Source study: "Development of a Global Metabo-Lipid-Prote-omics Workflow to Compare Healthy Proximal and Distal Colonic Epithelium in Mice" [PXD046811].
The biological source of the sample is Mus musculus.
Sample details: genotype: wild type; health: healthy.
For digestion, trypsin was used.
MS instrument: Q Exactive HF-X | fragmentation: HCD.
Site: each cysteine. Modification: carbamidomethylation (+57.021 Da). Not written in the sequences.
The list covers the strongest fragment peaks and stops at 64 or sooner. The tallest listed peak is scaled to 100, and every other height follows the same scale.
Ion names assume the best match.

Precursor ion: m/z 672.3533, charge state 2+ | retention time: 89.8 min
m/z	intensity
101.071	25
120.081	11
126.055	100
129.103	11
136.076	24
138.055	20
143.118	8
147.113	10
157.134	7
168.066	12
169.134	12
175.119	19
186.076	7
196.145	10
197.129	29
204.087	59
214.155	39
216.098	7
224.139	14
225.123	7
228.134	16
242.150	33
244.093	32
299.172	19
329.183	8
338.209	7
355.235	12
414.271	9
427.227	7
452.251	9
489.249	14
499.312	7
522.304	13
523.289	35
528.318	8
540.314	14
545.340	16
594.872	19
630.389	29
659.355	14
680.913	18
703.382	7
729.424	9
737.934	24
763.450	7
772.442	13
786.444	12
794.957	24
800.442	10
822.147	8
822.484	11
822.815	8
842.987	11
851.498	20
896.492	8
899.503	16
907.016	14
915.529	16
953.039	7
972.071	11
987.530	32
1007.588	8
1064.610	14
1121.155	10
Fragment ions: {"y1": 147.113, "y4": 414.271, "y5": 528.318, "y6": 659.355, "y7": 772.442, "y9": 987.530, "b3": 244.093, "y1-H2O": 129.103, "a3": 216.098, "immonium Q": 101.071}
Putative peptide: GDALSQLMNGPIK
Certainty: 0.90
PTMs: none
Chemical formula: C57H98N16O19S
Matched intensity: 15%
Protein: Retinoid-inducible serine carboxypeptidase (Scpep1, Q920A5)
Location: 306-318
Specificity: one end was not made by the enzyme
Residues whose order the peaks leave open: G1-A3, S5-Q6, G10-I12